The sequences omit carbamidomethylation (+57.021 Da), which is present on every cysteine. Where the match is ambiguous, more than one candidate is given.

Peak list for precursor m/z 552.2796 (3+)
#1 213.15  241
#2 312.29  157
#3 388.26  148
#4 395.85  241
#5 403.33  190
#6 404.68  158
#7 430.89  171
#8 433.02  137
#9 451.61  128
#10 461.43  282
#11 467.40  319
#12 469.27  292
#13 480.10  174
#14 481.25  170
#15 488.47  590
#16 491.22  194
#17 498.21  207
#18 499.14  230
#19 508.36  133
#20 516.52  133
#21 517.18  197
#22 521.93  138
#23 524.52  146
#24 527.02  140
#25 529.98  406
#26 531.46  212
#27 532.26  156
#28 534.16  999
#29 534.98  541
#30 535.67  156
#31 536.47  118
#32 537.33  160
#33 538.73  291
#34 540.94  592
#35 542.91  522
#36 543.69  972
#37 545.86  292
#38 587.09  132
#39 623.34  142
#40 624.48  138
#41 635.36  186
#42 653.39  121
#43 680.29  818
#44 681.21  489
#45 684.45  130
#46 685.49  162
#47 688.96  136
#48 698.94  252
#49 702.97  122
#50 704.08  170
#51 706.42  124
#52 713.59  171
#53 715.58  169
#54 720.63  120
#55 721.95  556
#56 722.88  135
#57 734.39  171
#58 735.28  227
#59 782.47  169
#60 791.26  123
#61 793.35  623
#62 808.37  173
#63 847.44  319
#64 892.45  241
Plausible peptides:
1. VIKDFMIQGGDFER (0.99)
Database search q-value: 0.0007
Stretches of unproven order: V1-I2, K3-F5, G10-R14
Peak annotations:
y5	623.34
y5²⁺	312.29
y6	680.29
y7	808.37
y7²⁺	404.68
y8²⁺	461.43
y9²⁺	527.02
y12²⁺	721.95
b2	213.15
b6	734.39
b7	847.44
b8²⁺	488.47

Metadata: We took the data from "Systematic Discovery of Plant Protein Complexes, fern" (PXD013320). The sample was taken from Ceratopteris richardii. Proteins were digested with trypsin. The experiment used Orbitrap Fusion as its mass spectrometer. Fragment masses are of low resolution, good to about 0.5 m/z.